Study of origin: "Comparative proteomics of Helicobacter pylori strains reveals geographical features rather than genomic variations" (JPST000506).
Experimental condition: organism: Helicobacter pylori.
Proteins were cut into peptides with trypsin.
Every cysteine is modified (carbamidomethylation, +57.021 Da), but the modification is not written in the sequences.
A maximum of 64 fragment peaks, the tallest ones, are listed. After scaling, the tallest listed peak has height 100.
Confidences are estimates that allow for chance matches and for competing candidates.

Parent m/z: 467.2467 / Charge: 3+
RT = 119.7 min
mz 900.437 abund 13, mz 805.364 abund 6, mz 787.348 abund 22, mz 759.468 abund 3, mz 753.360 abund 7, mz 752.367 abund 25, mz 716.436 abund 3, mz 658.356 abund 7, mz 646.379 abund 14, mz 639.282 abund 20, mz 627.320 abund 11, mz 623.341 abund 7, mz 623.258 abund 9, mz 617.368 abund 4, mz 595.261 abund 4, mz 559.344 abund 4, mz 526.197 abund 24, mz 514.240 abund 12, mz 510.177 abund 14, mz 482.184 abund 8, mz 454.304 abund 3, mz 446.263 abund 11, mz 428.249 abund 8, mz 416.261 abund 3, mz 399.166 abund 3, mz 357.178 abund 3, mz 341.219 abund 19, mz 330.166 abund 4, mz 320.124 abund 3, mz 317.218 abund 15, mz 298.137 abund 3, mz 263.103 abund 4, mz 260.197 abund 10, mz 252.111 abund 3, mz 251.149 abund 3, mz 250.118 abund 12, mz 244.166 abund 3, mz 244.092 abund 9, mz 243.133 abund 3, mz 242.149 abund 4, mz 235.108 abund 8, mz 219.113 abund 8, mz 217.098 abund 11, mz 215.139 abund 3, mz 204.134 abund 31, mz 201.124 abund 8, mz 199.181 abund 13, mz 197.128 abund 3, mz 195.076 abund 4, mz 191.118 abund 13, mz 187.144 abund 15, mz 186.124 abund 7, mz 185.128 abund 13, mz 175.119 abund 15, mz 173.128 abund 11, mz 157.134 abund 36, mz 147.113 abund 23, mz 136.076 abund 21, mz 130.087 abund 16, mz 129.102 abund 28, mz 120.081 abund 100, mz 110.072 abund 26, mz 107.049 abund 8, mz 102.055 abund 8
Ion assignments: 102.055 a1, 110.072 imm H, 129.102 y1-H2O, 130.087 y1-NH3, 147.113 y1, 186.124 y2-H2O, 204.134 y2, 317.218 y3, 330.166 internal SIE, 428.249 y4-H2O, 446.263 y4, 510.177 b4-H2O, 559.344 y5, 623.258 b5-H2O, 627.320 b11(2+), 646.379 y6, 759.468 y7
Match: EM(ox)NHILSIEIGK (prob. 99%)
Calculated mass: 1398.7177 Da; Matched intensity: 30%; Bond coverage: 7 of 11; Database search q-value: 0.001; Organism: Helicobacter pylori; Measured neutral mass: 1398.718 Da